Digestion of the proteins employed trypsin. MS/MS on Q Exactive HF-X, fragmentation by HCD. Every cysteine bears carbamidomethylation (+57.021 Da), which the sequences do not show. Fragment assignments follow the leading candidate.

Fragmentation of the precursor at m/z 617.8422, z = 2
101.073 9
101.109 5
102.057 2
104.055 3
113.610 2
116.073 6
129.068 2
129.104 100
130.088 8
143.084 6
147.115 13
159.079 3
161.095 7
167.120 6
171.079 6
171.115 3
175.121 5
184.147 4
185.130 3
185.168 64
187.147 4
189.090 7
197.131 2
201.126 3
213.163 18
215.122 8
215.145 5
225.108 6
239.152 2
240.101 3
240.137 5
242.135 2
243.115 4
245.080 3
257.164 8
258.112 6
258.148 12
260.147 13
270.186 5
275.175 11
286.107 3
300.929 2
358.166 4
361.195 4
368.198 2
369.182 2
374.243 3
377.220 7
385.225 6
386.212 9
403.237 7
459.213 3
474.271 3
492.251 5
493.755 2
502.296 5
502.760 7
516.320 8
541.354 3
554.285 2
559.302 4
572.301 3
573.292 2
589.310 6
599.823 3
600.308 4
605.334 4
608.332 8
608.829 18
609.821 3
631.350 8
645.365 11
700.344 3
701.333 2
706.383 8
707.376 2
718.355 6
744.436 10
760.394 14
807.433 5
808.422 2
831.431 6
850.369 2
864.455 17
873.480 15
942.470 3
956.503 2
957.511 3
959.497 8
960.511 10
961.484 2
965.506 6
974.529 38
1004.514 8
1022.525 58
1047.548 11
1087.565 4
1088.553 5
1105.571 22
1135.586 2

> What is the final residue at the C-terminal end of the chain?
Arginine, symbol R.

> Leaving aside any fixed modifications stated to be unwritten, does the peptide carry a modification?
No modification to report.

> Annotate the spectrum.
175.121	y1
377.220	y3
492.251	y4
605.334	y5
706.383	y6
807.433	y7
864.455	y8
965.506	y9
1022.525	y10
213.163	b2
270.186	b3
1004.514	y10-18
502.760	y10-18^2
559.302	y11-18^2
185.168	a2

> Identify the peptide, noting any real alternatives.
VIGTGTTLDTTR (99%)
Looks chimeric with: KMTLDELQQK/2 at m/z 617.34, with y1 147.115, b2 260.147, y2 275.175, b3 361.195, y3 403.237, y4 516.320, b5 589.310, y5 645.365, b6 718.355, y6 760.394, y7 873.480, b8 959.497, y8 974.529, b9 1087.565, y9 1105.571